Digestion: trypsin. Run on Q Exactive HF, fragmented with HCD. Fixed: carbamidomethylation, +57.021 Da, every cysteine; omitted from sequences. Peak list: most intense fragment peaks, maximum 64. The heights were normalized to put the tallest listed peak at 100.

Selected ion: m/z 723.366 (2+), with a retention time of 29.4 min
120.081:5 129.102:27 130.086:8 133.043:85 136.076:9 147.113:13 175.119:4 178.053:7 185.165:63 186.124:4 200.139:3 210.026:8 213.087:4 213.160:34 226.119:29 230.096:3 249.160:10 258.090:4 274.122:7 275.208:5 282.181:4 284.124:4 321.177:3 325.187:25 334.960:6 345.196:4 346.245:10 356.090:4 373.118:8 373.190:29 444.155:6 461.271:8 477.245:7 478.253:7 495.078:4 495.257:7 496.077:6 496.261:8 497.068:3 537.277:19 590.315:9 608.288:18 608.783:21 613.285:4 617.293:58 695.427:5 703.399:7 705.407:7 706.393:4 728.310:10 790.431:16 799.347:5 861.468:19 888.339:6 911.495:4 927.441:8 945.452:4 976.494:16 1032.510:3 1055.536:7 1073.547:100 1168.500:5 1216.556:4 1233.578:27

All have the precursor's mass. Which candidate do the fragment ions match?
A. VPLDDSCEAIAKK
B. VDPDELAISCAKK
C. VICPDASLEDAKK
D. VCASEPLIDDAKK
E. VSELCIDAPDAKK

Which one? C, VICPDASLEDAKK.

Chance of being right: 99%
Assigned peaks:
147.11 → y1
275.21 → y2
346.25 → y3
461.27 → y4
590.32 → y5
703.40 → y6
790.43 → y7
861.47 → y8
976.49 → y9
1073.55 → y10
537.28 → y10++
1233.58 → y11
617.29 → y11++
213.16 → b2
373.19 → b3
129.10 → y1-H2O
130.09 → y1-NH3
1055.54 → y10-H2O
1216.56 → y11-NH3
608.29 → y11-H2O++
608.78 → y11-NH3++
185.17 → a2
345.20 → a3
200.14 → internal AK
213.09 → internal PD
230.10 → internal CP-CO
258.09 → internal CP
274.12 → internal IC
284.12 → internal PDA
373.12 → internal CPD
444.16 → internal CPDA
613.29 → internal PDASLE
133.04 → imm. C(cam)